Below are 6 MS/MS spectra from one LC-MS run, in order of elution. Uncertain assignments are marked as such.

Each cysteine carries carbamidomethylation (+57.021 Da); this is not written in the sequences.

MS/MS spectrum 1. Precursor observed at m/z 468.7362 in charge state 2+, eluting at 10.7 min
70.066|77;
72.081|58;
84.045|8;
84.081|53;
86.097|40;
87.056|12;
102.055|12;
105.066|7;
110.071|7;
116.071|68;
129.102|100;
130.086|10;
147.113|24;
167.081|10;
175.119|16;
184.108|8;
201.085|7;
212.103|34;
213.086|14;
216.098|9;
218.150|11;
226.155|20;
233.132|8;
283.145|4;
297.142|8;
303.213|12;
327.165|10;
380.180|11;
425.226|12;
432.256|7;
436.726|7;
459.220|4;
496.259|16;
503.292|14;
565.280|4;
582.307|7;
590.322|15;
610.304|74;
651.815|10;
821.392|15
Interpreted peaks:
* 116.071 = y1
* 327.165 = y3
* 425.226 = b4
* 496.259 = b5
* 610.304 = b6
* 821.392 = b8
* 212.103 = y2-H2O
* 213.086 = y2-NH3
* 297.142 = b6-NH3(2+)
* 582.307 = a6
* 70.066 = immonium P
* 87.056 = immonium N
Rank 1: RGPNANPNP, 0.98
Theoretical neutral mass: 935.4573 Da
Mass error: +0.6 ppm
Source protein: 40S ribosomal protein S30 (100115833, A0A7M7HCB4)
Precursor neutral mass: 935.458 Da
Stretches of unproven order: R1-N4, P7-N8

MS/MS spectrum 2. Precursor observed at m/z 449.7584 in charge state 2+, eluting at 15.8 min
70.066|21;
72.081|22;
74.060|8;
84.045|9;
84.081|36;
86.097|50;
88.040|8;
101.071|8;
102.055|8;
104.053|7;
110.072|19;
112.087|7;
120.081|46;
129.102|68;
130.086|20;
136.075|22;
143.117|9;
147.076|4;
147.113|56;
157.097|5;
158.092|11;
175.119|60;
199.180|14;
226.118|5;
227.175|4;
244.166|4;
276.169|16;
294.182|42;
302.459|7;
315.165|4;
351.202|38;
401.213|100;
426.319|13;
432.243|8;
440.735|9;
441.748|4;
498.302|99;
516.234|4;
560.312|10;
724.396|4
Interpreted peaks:
* 175.119 = y1
* 401.213 = y3
* 516.234 = y4
* 227.175 = b2
* 498.302 = b4
* 724.396 = b6
* 158.092 = y1-NH3
* 199.180 = a2
* 70.066 = immonium P
* 84.045 = immonium E-H2O
* 86.097 = immonium L/I
* 88.040 = immonium D
* 102.055 = immonium E
* 112.087 = immonium R-NH3
Rank 1: LLRDPER, 0.98
Theoretical neutral mass: 897.5032 Da
Mass error: -1.1 ppm
Source protein: Bee-milk protein (100120303, A0A7M6UD16)
Precursor neutral mass: 897.502 Da
Stretches of unproven order: P5-E6

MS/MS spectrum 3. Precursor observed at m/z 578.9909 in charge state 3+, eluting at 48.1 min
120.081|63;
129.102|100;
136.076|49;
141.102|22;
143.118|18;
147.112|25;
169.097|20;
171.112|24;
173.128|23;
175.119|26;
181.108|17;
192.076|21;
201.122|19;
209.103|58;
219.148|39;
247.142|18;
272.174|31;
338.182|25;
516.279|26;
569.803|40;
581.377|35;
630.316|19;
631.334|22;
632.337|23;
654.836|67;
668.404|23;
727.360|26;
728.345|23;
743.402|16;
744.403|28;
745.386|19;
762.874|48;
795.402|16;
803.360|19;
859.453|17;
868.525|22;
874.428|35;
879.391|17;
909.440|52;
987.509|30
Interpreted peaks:
* 147.112 = y1
* 631.334 = y5
* 129.102 = y1-H2O
* 136.076 = immonium Y
Rank 1: YKLSKEELINELQK, 0.60
Precursor neutral mass: 1733.951 Da

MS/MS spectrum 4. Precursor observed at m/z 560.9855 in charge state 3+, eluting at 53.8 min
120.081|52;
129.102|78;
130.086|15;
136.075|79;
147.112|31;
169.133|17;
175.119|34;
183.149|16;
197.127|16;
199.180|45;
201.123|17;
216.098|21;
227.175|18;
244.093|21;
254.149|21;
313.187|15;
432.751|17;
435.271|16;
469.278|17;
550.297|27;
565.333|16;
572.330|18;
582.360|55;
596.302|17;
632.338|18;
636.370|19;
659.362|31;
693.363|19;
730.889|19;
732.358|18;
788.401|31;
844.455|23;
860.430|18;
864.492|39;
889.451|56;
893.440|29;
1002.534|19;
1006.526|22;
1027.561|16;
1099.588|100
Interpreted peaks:
* 175.119 = y1
* 435.271 = y3
* 572.330 = y4
* 659.362 = y5
* 788.401 = y6
* 889.451 = y7
* 1002.534 = y8
* 1099.588 = y9
* 550.297 = y9(2+)
* 469.278 = b5
* 582.360 = b6
* 565.333 = b6-NH3
* 169.133 = int(PV-CO)
* 197.127 = int(PV)
* 254.149 = int(GPV)
* 120.081 = immonium F
Rank 1: KSGPVLPLTESHLFR, 0.99
Theoretical neutral mass: 1679.9359 Da
Mass error: -0.7 ppm
Source protein: Ig-like domain-containing protein (A0A7M7GIZ4)
Precursor neutral mass: 1679.935 Da
Stretches of unproven order: K1-V5, L13-F14

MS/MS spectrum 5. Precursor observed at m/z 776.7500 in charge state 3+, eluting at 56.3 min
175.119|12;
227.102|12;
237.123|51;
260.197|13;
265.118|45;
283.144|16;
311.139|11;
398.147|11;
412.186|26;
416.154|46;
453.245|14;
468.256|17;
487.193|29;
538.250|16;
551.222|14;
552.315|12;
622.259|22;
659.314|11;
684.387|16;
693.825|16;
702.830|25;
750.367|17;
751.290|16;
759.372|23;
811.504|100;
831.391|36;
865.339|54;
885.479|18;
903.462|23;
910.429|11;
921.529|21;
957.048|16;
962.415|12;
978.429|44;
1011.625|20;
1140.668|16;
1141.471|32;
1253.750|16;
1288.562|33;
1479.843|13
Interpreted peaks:
* 260.197 = y2
* 811.504 = y7
* 1011.625 = y9
* 1140.668 = y10
* 1253.750 = y11
* 1479.843 = y13
* 921.529 = y16(2+)
* 957.048 = y17(2+)
* 416.154 = b3
* 487.193 = b4
* 538.250 = b9(2+)
* 659.314 = b11(2+)
* 702.830 = b12(2+)
* 759.372 = b13(2+)
* 398.147 = b3-H2O
* 831.391 = b7-H2O
* 693.825 = b12-H2O(2+)
* 750.367 = b13-H2O(2+)
* 227.102 = int(PE)
* 453.245 = int(PNLQ)
* 552.315 = int(PNLQV)
Rank 1: DYHAPKHPELESIPNLQVIK, 0.90
Theoretical neutral mass: 2327.2274 Da
Mass error: +0.3 ppm
Source protein: Plectin/eS10 N-terminal domain-containing protein (100117021, A0A7M7LIT0)
Precursor neutral mass: 2327.228 Da
Stretches of unproven order: D1-H3, P5-H7, P8-E9, P14-V18, I19-K20
Another precursor seems to contribute: TYFYLNEASCER [z=2] - y1 175.119, b2 265.118, b3 412.186, y4 551.222, y5 622.259, y8 978.429, y10 1288.562

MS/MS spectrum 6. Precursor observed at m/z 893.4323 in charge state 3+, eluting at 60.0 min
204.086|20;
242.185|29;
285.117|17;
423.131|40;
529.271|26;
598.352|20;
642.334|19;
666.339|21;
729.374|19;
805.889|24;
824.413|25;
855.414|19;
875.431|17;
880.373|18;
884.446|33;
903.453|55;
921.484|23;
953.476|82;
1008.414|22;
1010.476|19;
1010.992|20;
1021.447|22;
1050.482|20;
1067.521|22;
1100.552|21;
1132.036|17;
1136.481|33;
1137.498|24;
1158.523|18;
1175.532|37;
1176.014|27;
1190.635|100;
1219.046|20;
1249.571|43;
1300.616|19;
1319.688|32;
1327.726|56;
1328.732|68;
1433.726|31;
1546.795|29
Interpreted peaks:
* 903.453 = y9
* 1050.482 = y10
* 1300.616 = y12
* 805.889 = y14(2+)
* 855.414 = y15(2+)
* 953.476 = y17(2+)
* 1067.521 = y19(2+)
* 1132.036 = y20(2+)
* 285.117 = b4-H2O
Rank 1: ASSGIENNPVVFYHLM[Oxidation]PGSTAQTNK, 0.90
Theoretical neutral mass: 2677.2806 Da
Mass error: -2.1 ppm
Precursor neutral mass: 2677.275 Da
Stretches of unproven order: A1-I5, P9-V10, F12-Y13, H14-L15, P17-K25
Another precursor seems to contribute: FDCILQQDEESCLK [z=2] - b3 423.131, y7 880.373, y9 1136.481, y10 1249.571

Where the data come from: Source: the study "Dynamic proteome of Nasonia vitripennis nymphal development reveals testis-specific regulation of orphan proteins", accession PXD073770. The sample was taken from Nasonia vitripennis. The proteins were cleaved with trypsin. Recorded on Q Exactive HF.